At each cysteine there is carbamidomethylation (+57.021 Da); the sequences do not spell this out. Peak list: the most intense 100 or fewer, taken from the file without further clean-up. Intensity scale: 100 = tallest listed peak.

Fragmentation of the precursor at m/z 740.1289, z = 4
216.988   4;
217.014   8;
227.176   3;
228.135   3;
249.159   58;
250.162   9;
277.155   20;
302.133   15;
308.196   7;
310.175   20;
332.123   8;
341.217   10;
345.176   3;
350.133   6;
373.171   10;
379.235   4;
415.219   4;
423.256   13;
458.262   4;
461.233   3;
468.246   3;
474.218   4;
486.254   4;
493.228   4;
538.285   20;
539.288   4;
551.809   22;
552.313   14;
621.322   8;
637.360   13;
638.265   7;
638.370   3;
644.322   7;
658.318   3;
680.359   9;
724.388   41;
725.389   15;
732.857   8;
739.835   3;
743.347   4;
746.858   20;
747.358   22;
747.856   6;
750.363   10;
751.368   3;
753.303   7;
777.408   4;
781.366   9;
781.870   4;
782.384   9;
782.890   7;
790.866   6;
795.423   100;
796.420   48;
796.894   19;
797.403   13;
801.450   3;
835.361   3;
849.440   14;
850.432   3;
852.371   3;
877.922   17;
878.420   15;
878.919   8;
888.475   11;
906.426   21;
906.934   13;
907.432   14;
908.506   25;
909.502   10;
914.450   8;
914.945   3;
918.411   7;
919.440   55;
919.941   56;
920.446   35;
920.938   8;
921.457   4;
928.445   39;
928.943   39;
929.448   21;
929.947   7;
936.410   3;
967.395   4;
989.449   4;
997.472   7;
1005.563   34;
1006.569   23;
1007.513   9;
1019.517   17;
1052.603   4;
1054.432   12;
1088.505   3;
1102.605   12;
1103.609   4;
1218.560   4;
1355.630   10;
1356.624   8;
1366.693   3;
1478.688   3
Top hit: YITDKEVASGYQHVYTPPIASVDLYK, 0.99
Mods: none
Molecular formula: C137H205N31O42
Calculated mass: 2956.4858 Da
Mass error: +0.2 ppm
Explained intensity: 75%
Backbone bonds with an ion: 19 of 25
Protein: Threonine--tRNA ligase (thrS, Q8DT12)
Residues: 280-305
Taxon: Streptococcus mutans
Precursor neutral mass: 2956.486 Da
Order not fixed by the main ion series: Y1-I2, T3-D4, G10-Q12, V14-Y15, Y25-K26
Fragment matches: 249.159 is a2 | 250.162 is a2 iso1 | 277.155 is b2 | 302.133 is int SVD | 308.196 is int PPI | 310.175 is y2 | 345.176 is int TDK | 373.171 is int DKE | 379.235 is int PPIA | 415.219 is int SVDL | 423.256 is y3 | 458.262 is int ITDK | 474.218 is int TDKE | 493.228 is b4 | 538.285 is y4 | 539.288 is y4 iso1 | 551.809 is y10 2+ | 552.313 is y10 2+ iso1 | 621.322 is b5 | 637.360 is y5 | 724.388 is y6 | 725.389 is y6 iso1 | 746.858 is b13 2+ | 747.358 is b13 2+ iso1 | 747.856 is b13 2+ iso2 | 750.363 is b6 | 751.368 is b6 iso1 | 777.408 is y7-H2O | 795.423 is y7 | 796.420 is y7 iso1 | 849.440 is b7 | 877.922 is b15 2+ | 878.420 is b15 2+ iso1 | 878.919 is b15 2+ iso2 | 908.506 is y8 | 909.502 is y8 iso1 | 919.440 is b16-H2O 2+ | 919.941 is b16-H2O 2+ iso1 | 920.446 is b16-H2O 2+ iso2 | 928.445 is b16 2+ | 928.943 is b16 2+ iso1 | 929.448 is b16 2+ iso2 | 929.947 is b16 2+ iso3 | 1005.563 is y9 | 1006.569 is y9 iso1 | 1007.513 is b9 | 1019.517 is y18 2+ | 1102.605 is y10 | 1103.609 is y10 iso1 | 1355.630 is b12 | 1356.624 is b12 iso1
Further peaks fit a co-eluting peptide: IINLLGGKENISDVDACMTR/3 at m/z 740.38, with 227.176 is b2 | 341.217 is b3 | 753.303 is y6 | 852.371 is y7 | 967.395 is y8 | 1052.603 is b10 | 1054.432 is y9

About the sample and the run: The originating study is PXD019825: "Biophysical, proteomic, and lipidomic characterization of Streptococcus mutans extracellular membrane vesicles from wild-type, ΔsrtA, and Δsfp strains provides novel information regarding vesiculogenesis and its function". Derived from Streptococcus mutans serotype C. The sample: material: cytoplasmic membrane; medium: Terleckyj defined medium; genotype: sfp deletion. Proteins were digested with trypsin. MS used: Q Exactive HF.